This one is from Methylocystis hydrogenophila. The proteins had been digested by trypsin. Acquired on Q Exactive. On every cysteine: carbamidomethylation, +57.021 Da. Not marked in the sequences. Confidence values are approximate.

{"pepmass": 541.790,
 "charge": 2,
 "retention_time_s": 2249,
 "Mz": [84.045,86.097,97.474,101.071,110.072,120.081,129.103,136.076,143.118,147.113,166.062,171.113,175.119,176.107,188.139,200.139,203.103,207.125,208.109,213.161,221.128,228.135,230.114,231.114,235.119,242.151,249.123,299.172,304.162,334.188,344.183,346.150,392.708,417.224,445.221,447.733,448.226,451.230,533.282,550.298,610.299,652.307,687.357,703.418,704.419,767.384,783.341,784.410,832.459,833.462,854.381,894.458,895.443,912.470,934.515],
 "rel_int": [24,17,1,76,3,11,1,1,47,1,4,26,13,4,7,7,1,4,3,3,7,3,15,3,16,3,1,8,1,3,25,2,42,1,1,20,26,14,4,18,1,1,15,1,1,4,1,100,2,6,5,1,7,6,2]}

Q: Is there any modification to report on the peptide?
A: No, nothing to report.

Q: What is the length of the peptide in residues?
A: Its length is 9 residues.

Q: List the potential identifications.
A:
  GLQPHVFER 99%

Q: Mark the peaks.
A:
175.119 y1
304.162 y2
451.230 y3
550.298 y4
687.357 y5
344.183 y5²⁺
784.410 y6
392.708 y6²⁺
912.470 y7
171.113 b2
299.172 b3
533.282 b5
767.384 y6-NH3
894.458 y7-H2O
895.443 y7-NH3
447.733 y7-H2O²⁺
448.226 y7-NH3²⁺
143.118 a2
207.125 PH-CO internal
235.119 PH internal
242.151 LQ internal
334.188 PHV internal
610.299 PHVFE internal
84.045 imm(E-H2O)
86.097 imm(L/I)
101.071 imm(Q)
110.072 imm(H)
120.081 imm(F)

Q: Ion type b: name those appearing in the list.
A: b2, b3 and b5.

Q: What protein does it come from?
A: Acyl CoA:acetate/3-ketoacid CoA transferase (LMG27198_00720, A0A9W6GQL1, Methylocystis echinoides), residues 625 to 633 (shared; other genes: 2).

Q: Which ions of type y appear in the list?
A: y1, y2, y3, y4, y5, y6 and y7.

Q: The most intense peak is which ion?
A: The peak at m/z 784.410 comes from y6, that is, the last 6 residues (PHVFER), charge 1+.